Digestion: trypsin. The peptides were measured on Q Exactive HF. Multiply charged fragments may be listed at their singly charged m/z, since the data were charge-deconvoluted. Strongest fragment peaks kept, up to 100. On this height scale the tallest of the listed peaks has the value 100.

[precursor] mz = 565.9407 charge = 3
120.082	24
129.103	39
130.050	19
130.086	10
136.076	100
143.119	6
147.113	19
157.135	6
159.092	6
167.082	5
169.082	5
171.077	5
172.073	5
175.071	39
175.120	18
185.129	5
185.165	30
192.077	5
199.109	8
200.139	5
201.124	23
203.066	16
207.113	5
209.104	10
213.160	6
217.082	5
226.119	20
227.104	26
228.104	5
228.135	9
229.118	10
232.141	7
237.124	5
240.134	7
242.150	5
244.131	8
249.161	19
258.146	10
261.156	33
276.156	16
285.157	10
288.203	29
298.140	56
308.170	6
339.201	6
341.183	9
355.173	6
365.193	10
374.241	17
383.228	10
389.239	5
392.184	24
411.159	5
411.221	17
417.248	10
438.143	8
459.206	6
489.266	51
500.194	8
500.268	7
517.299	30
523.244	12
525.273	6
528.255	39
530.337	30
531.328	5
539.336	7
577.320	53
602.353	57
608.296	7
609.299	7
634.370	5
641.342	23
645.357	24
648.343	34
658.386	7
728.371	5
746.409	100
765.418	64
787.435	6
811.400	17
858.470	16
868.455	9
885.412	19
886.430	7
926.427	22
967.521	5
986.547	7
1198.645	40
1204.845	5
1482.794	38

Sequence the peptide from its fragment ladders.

Precursor (3+) at m/z 565.9407: neutral mass 1694.800 Da.

y fragments, read from the C-terminus, starting with one water and one proton (19.018):
y1 147.113: +128.095 = K
y2 276.156: +129.043 = E
y3 389.239: +113.083 = L/I
y 517.299: +128.060 = a gap consistent with Q, or A + G
y 648.343: +131.044 = M
y 811.400: +163.057 = Y
y 926.427: +115.027 = D
Step from the final y ion to the whole peptide (MH+): 769.38 = a stretch that the mass alone does not identify

b series, reading in from the N-terminus, initial value a proton (1.007):
b2 209.104: +208.097 = a gap consistent with A + H
b3 308.170: +99.066 = V
b4 365.193: +57.023 = G
b5 528.255: +163.062 = Y
b6 641.342: +113.087 = L/I
b8 885.412: +244.070 = a gap consistent with D + E, or M(+15.99) + P

Joining the ladders at b 641.342 and y 926.427: 129.05 = E

What the steps support is (208.097 Da)VGYLEDYM(128.060 Da)LEK; they leave the rest open. L = Leu or Ile.

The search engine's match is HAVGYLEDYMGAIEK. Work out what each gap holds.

HA weighs 208.096, for the gap of 208.097.
GA weighs 128.059, for the gap of 128.060.
Its calculated mass is 1694.797 Da, and the precursor gives 1694.800.

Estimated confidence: firm
Ion assignments: 147.113 -> y1, 276.156 -> y2, 389.239 -> y3, 517.299 -> y5, 648.343 -> y6, 811.400 -> y7, 926.427 -> y8, 209.104 -> b2, 308.170 -> b3, 365.193 -> b4, 528.255 -> b5, 641.342 -> b6, 885.412 -> b8, 129.103 -> y1-H2O, 130.086 -> y1-NH3, 258.146 -> y2-H2O, 500.268 -> y5-NH3, 228.135 -> AVG internal, 242.150 -> GAI internal, 136.076 -> immonium Y